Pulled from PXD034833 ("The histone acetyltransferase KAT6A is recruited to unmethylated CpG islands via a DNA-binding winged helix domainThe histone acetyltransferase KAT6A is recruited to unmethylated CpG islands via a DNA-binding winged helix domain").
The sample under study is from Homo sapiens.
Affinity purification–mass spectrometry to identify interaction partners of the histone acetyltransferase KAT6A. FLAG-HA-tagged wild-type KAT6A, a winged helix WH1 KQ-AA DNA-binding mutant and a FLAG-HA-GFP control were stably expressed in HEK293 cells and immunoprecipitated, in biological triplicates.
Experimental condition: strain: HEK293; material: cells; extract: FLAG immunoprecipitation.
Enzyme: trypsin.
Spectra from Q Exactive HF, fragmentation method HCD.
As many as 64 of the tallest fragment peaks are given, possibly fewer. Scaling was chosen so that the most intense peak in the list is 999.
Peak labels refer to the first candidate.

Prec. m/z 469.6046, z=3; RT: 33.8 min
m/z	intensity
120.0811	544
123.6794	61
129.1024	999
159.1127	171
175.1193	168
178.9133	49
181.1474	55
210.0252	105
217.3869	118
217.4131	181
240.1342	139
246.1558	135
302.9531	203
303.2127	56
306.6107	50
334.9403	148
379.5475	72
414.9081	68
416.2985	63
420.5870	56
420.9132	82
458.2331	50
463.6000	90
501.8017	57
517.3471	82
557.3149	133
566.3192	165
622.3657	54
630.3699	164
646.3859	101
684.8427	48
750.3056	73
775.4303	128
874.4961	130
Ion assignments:
mz,ion
175.1193,y1
303.2127,y2
416.2985,y3
517.3471,y4
646.3859,y5
775.4303,y6
874.4961,y7
501.8017,y8^2
566.3192,y9^2
630.3699,y10^2
557.3149,y9-18^2
463.6000,p-18^3
120.0811,immonium F
Proposed sequence: FKEKVEETLKR [99%]
Mods: none
Monoisotopic mass: 1405.7929 Da
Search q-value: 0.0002
Organism: Homo sapiens
Order taken from the database: none